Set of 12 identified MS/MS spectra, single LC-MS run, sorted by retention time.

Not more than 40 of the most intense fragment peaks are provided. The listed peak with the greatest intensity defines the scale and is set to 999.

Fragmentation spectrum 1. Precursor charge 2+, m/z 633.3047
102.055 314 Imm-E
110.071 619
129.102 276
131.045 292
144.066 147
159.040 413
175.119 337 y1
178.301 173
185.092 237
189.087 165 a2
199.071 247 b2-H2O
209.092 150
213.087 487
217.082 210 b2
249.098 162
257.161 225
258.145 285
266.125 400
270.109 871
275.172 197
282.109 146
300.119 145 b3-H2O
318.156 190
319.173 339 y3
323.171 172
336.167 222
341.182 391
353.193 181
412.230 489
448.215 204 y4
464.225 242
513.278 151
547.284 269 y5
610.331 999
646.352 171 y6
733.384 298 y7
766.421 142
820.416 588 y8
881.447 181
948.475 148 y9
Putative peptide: DTTQSSVVEGSR
Confidence: confident, 99%

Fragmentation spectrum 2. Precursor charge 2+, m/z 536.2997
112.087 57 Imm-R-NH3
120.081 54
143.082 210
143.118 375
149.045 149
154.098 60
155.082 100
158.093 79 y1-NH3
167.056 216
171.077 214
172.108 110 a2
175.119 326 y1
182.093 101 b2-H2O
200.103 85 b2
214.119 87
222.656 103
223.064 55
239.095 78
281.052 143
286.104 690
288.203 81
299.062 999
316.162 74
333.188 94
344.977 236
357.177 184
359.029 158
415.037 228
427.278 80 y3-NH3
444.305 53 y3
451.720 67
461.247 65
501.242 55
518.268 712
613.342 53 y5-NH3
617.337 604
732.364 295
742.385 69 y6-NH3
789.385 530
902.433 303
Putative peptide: QAIEADIRR
Confidence: fairly confident, 85%
Other candidates: QAIEADRIR [doubtful, 5%]

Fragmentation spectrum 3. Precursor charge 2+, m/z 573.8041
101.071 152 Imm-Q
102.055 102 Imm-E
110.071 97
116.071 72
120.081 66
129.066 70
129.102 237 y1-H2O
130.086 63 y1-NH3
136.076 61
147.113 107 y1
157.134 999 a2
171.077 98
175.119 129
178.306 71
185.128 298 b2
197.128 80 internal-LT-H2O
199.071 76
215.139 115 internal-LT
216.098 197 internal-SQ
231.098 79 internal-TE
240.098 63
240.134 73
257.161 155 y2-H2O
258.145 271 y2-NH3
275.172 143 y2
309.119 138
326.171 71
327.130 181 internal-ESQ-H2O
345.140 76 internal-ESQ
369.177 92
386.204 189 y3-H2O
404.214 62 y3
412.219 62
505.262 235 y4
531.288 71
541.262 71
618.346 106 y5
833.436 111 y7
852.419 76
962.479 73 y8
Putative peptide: ALESQLTEQK
Confidence: confident, 99%

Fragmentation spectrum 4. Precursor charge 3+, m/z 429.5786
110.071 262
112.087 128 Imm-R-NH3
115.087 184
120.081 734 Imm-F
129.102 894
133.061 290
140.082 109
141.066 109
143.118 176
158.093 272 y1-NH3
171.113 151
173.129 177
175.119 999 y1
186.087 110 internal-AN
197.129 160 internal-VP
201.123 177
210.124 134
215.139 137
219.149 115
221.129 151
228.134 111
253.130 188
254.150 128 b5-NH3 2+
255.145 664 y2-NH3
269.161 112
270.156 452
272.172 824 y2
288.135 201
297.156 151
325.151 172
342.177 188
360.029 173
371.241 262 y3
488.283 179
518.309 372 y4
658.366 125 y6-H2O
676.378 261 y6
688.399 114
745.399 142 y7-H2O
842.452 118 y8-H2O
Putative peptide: IKANPSGTFVPR
Confidence: fairly confident, 90%

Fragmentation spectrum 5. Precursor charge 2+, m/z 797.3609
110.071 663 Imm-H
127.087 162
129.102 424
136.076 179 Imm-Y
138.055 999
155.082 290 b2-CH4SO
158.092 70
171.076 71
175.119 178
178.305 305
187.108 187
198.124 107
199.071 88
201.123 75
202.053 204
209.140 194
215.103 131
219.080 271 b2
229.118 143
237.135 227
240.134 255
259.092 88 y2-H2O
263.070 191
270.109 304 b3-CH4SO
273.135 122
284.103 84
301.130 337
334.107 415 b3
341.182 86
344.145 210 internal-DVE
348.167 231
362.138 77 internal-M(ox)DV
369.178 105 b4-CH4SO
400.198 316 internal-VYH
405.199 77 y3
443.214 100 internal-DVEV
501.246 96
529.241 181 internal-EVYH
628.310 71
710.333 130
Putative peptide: AM(ox)DVEVYHVEKEE
Confidence: fairly confident, 90%

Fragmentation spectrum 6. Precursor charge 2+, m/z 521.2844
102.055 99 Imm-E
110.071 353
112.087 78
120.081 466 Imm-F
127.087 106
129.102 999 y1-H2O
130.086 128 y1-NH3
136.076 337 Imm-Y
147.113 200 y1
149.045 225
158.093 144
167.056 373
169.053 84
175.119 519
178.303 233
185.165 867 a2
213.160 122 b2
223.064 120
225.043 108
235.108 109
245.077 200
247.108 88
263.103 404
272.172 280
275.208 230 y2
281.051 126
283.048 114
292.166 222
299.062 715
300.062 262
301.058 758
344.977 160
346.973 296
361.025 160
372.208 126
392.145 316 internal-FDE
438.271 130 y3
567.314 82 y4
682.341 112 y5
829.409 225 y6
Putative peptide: LVFDEYKK
Confidence: confident, 99%

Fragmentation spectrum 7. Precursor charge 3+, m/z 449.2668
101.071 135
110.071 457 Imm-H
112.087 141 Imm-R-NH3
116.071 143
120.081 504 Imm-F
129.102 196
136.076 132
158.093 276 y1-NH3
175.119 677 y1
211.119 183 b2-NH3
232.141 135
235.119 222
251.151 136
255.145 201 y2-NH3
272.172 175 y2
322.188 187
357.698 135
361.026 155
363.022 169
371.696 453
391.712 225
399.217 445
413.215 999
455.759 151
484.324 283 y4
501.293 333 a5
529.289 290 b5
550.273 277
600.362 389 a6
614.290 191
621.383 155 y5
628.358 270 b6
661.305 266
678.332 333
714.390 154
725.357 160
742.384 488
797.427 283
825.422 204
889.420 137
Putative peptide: ARPGFVPHIVPR
Confidence: confident, 99%
Likely also present: KLRDDGGM(ox)ILQNNFR [z=4] - 322.188 (y2); 550.273 (y4); 678.332 (y5); 742.384 (b7); 889.420 (b8)

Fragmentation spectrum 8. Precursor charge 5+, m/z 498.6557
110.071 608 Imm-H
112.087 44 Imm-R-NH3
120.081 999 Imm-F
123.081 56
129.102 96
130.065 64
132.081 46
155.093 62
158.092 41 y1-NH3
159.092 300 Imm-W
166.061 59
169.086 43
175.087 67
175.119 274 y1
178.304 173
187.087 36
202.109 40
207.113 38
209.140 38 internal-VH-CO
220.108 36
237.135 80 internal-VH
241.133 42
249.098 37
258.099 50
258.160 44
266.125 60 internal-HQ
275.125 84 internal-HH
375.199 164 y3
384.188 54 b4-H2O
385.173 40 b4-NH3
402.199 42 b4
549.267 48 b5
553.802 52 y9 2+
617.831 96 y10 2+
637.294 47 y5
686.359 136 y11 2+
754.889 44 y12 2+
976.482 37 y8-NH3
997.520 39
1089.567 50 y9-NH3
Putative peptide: KGESFFWVHHQLTVRFDAER
Confidence: fairly confident, 90%

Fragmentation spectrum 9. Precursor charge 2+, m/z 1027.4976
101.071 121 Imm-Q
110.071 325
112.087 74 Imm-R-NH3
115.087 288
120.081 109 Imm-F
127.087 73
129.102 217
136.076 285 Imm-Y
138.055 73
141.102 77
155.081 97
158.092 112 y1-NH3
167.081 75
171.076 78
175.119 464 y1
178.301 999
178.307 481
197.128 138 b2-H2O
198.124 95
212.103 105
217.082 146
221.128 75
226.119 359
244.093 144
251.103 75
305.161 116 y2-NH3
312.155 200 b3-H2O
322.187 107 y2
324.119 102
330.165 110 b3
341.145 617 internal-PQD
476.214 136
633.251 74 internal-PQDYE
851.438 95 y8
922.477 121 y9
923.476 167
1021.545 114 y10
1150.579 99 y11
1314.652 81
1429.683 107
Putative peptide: ITDAPQDYEVAAGQTATFR
Confidence: fairly confident, 90%

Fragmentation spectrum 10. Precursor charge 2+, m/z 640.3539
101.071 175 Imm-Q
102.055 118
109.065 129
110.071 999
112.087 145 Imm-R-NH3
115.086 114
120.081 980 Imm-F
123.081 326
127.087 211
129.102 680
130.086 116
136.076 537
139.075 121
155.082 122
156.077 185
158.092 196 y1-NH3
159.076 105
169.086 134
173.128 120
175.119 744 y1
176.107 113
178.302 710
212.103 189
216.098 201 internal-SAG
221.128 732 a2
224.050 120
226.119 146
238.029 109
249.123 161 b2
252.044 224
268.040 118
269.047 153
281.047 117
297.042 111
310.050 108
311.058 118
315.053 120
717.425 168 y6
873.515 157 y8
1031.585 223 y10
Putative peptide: TFSAGVSQLTLR
Confidence: fairly confident, 90%

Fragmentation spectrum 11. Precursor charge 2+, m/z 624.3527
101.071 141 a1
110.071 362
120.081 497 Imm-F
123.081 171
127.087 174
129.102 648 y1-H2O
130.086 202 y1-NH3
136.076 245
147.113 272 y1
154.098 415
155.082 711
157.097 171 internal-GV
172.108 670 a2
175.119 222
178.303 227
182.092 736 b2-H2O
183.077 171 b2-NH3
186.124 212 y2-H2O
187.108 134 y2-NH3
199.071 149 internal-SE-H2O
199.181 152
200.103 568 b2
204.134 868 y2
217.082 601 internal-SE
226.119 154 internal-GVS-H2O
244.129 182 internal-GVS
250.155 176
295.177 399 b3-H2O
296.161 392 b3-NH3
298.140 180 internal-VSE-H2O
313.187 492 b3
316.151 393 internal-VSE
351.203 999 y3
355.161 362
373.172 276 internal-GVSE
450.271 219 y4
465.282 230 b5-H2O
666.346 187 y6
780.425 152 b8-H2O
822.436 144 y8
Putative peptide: QALLGVSEVFGK
Confidence: confident, 99%

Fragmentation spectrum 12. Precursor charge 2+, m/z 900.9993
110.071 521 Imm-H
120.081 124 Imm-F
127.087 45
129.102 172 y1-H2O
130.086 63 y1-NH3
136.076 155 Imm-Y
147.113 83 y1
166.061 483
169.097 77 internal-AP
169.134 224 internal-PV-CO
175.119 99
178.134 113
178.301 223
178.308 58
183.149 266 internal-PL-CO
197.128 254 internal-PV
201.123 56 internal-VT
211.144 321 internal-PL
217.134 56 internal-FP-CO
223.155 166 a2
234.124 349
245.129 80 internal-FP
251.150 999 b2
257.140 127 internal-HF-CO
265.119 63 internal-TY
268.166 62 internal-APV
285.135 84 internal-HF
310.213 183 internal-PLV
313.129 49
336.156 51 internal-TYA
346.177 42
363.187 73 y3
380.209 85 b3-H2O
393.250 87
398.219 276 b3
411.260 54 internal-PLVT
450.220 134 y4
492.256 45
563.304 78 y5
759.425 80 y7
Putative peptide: IHFPLVTYAPVISSEK
Confidence: fairly confident, 90%

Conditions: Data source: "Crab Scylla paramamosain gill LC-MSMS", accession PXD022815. Origin (species): Scylla paramamosain. The digestion used trypsin. Note that the data were acquired on Orbitrap Fusion Lumos with HCD fragmentation.